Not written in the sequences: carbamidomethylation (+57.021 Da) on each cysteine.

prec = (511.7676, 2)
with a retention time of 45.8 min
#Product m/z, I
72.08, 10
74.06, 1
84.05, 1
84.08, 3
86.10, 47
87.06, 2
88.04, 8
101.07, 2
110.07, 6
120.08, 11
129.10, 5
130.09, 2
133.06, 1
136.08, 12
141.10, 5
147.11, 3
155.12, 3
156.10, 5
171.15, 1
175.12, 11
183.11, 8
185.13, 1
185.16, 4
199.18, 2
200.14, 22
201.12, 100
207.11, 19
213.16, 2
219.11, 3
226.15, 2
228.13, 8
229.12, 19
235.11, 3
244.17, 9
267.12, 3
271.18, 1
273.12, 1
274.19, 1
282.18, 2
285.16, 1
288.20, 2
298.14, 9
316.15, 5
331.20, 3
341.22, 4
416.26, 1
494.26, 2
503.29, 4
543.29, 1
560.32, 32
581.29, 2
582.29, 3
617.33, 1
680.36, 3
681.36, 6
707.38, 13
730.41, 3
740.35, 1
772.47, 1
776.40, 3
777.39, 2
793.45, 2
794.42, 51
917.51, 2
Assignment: DISFGSQIR (prob. 0.99)
Formula: C44H71N13O15
Calculated mass: 1021.5193 Da
Share of listed intensity explained: 68%
Protein: Peptide chain release factor 2 (prfB, Q1D377)
Interpreted peaks: 175.12: y1, 288.20: y2, 416.26: y3, 503.29: y4, 560.32: y5, 707.38: y6, 794.42: y7, 229.12: b2, 316.15: b3, 271.18: y2-NH3, 543.29: y5-NH3, 776.40: y7-H2O, 777.39: y7-NH3, 298.14: b3-H2O, 88.04: a1, 201.12: a2, 207.11: int. SF-CO, 235.11: int. SF, 273.12: int. GSQ, 84.05: Imm-Q-NH3, 86.10: Imm-L/I, 101.07: Imm-Q, 120.08: Imm-F
Looks chimeric with: NLLVSYSPK, charge 2, m/z 510.79; its peaks: 147.11: y1, 228.13: b2, 244.17: y2, 331.20: y3, 341.22: b3, 494.26: y4, 581.29: y5, 680.36: y6, 793.45: y7

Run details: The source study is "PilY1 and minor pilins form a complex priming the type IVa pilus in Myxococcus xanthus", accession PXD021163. Sample: Myxococcus xanthus DK 1622. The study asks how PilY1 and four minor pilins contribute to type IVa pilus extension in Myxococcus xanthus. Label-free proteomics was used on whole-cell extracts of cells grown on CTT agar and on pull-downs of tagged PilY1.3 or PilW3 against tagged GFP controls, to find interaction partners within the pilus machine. Conditions of this sample: strain: DK1622 derivative. The sample was digested using trypsin. These spectra were measured on Q Exactive.